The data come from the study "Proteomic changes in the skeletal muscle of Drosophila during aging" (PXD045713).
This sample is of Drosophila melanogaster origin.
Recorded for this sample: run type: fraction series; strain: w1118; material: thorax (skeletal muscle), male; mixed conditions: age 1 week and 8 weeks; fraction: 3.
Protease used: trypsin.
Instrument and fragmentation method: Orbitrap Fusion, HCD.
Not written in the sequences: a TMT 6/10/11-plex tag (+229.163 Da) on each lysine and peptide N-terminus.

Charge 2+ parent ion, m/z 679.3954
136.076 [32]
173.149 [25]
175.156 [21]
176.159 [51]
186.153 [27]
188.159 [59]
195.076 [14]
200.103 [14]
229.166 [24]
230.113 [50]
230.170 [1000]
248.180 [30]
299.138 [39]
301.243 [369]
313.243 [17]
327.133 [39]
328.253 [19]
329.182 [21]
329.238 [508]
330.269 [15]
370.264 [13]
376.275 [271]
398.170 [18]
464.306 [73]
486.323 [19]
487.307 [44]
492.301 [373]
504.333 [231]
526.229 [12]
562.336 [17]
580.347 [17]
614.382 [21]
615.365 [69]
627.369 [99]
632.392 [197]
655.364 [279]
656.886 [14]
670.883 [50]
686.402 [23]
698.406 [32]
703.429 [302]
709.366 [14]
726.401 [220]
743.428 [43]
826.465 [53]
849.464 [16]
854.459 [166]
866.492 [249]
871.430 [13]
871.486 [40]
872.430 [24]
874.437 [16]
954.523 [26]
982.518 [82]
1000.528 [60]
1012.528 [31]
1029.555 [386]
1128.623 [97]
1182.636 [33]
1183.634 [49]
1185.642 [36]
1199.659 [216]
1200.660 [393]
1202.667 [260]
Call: VYYAQQK [confident]
Mods: only the fixed ones; Elemental formula: C58[13C]8H102N12[15N]2O16; Precursor mass error: -3.3 ppm; Bond coverage: 6 of 6; Neutral mass: 1356.776 Da; Order not fixed by the main ion series: none
Assigned peaks: 376.275 = y1, 504.333 = y2, 632.392 = y3, 703.429 = y4, 866.492 = y5, 1029.555 = y6, 329.238 = b1, 492.301 = b2, 655.364 = b3, 726.401 = b4, 854.459 = b5, 982.518 = b6, 486.323 = y2-H2O, 487.307 = y2-NH3, 614.382 = y3-H2O, 615.365 = y3-NH3, 686.402 = y4-NH3, 849.464 = y5-NH3, 1012.528 = y6-NH3, 301.243 = a1, 464.306 = a2, 627.369 = a3, 698.406 = a4, 826.465 = a5, 954.523 = a6, 670.883 = parent-NH3(2+), 200.103 = int. AQ, 299.138 = int. YY-CO, 327.133 = int. YY, 398.170 = int. YYA, 526.229 = int. YYAQ, 136.076 = imm. Y, 230.170 = tag ion